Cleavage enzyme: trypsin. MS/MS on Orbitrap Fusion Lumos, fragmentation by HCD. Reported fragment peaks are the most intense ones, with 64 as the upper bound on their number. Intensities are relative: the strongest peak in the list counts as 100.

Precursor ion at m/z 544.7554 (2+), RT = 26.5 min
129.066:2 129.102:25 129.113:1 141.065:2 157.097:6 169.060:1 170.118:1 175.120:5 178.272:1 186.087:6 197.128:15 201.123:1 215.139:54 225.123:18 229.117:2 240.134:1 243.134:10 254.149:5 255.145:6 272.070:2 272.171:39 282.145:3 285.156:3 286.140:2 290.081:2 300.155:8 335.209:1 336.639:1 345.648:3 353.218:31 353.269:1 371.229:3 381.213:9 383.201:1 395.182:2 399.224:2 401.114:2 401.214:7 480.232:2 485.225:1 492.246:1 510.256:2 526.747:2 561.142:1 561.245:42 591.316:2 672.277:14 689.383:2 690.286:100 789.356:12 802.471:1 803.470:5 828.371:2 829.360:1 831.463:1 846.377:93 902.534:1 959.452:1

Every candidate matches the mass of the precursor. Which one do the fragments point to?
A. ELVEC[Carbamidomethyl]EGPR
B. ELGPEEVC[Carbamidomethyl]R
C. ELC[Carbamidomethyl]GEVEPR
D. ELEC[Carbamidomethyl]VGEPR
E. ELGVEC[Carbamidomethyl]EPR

E, peptide ELGVEC[Carbamidomethyl]EPR.

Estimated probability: 99%
Fragment matches: 129.102 internal GV-CO, 129.113 imm. R, 157.097 internal GV, 175.120 y(1), 201.123 internal VE-CO, 215.139 a(2), 225.123 b(2)-H2O, 229.117 internal VE, 243.134 b(2), 255.145 y(2)-NH3, 272.070 internal EC[Carbamidomethyl]-H2O, 272.171 y(2), 282.145 b(3)-H2O, 286.140 internal GVE, 290.081 internal EC[Carbamidomethyl], 300.155 b(3), 336.639 y(5)-H2O²⁺, 345.648 y(5)²⁺, 371.229 a(4), 381.213 b(4)-H2O, 383.201 y(3)-H2O, 395.182 y(6)²⁺, 399.224 b(4), 401.214 y(3), 480.232 y(8)²⁺, 510.256 b(5)-H2O, 561.245 y(4), 672.277 y(5)-H2O, 690.286 y(5), 789.356 y(6), 828.371 y(7)-H2O, 846.377 y(7), 959.452 y(8)